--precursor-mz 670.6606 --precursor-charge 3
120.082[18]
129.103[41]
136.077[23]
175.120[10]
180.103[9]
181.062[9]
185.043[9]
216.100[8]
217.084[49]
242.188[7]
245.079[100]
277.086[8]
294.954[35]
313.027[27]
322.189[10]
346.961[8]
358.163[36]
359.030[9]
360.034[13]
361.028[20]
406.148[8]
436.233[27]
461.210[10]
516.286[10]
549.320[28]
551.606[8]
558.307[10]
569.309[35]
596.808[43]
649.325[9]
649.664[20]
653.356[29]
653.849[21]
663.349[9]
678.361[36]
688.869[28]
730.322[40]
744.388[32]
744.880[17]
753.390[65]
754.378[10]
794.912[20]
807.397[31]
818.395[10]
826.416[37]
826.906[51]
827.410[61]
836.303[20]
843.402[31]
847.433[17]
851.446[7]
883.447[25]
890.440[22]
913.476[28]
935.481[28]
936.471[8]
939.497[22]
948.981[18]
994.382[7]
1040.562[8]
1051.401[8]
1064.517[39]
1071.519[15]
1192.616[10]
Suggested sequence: DELM[+15.9949]EALKEQEEINFR
Confidence: 99%
PTMs: oxidation on M4 | Theoretical neutral mass: 2008.9412 Da | Error: +9.3 ppm | Source protein: Rab11 family-interacting protein 4 (RAB11FIP4, Q86YS3) | Species: Homo sapiens
Assignments: 175.120 = y1 +R; 322.189 = y2 +F; 436.233 = y3 +N; 549.320 = y4 +I; 678.361 = y5 +E; 807.397 = y6 +E; 935.481 = y7 +Q; 1064.517 = y8 +E; 1192.616 = y9 +K; 596.808 = y9++; 653.356 = y10++ +L; 688.869 = y11++ +A; 753.390 = y12++ +E; 826.906 = y13++ +M[+15.9949]; 551.606 = y13+++; 883.447 = y14++ +L; 245.079 = b2 +DE; 358.163 = b3 +L; 744.388 = y12-H2O++; 744.880 = y12-NH3++; 794.912 = y13-CH4SO++; 818.395 = y13-NH3++; 851.446 = y14-CH4SO++; 217.084 = a2; 649.325 = p-CH4SO+++; 242.188 = int. LK; 277.086 = int. M[+15.9949]E; 461.210 = int. LM[+15.9949]EA; 120.082 = imm(F); 649.664 = p-CH4SO+++ isotope; 827.410 = y13++ isotope

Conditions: Species sampled: Homo sapiens. Cleaved with trypsin. Fragmentation used: HCD.